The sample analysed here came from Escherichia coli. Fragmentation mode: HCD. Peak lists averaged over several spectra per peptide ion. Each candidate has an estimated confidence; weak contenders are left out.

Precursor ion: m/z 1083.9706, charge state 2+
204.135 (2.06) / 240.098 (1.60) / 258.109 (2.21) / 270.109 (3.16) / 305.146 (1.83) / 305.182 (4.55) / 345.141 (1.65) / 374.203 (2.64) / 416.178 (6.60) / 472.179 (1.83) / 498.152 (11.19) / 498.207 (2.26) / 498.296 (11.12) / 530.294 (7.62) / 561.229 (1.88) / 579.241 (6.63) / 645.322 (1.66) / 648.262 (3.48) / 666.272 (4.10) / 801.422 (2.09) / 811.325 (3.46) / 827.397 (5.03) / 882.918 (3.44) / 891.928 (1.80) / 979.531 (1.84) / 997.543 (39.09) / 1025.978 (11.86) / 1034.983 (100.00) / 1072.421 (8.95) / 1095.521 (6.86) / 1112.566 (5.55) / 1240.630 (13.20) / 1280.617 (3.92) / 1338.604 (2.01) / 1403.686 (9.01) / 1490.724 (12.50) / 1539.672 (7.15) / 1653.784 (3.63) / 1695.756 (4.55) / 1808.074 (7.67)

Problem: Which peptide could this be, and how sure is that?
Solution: ASEQYSYGADPVRDGVS[Phospho]TGK
Probability correct: 90%
Not ruled out: ASEQYSYGADPVRDGVST[Phospho]GK [5%]
Positional isomers that this scan does not fully resolve.

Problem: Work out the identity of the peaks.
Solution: {"y2": 204.135, "int. EQ-H2O": 240.098, "int. EQ": 258.109, "b3-H2O": 270.109, "y3": 305.182, "int. SEQ": 345.141, "y4-H3PO4": 374.203, "b4": 416.178, "y4": 472.179, "y6-H3PO4": 530.294, "b5-H2O": 561.229, "b5": 579.241, "y7-H3PO4": 645.322, "b6-H2O": 648.262, "b6": 666.272, "y8-H3PO4": 801.422, "b7-H2O": 811.325, "y16-H3PO4(2+)": 827.397, "y10-H3PO4": 997.543, "p-H3PO4(2+)": 1034.983, "b10": 1072.421, "y10": 1095.521, "y11-H3PO4": 1112.566, "y13-H3PO4": 1240.630, "y13": 1338.604, "y14-H3PO4": 1403.686, "y15-H3PO4": 1490.724, "b14": 1539.672, "y16-H3PO4": 1653.784, "b16": 1695.756}

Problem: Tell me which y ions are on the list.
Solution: y2, y3, y4, y10 and y13.

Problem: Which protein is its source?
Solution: Coupling protein TraD (traD, P09130), residues 505 to 524.

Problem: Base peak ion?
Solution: The ion p-H3PO4(2+) accounts for m/z 1034.983: the whole peptide after loss of phosphoric acid.

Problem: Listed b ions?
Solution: b4, b5, b6, b10, b14 and b16.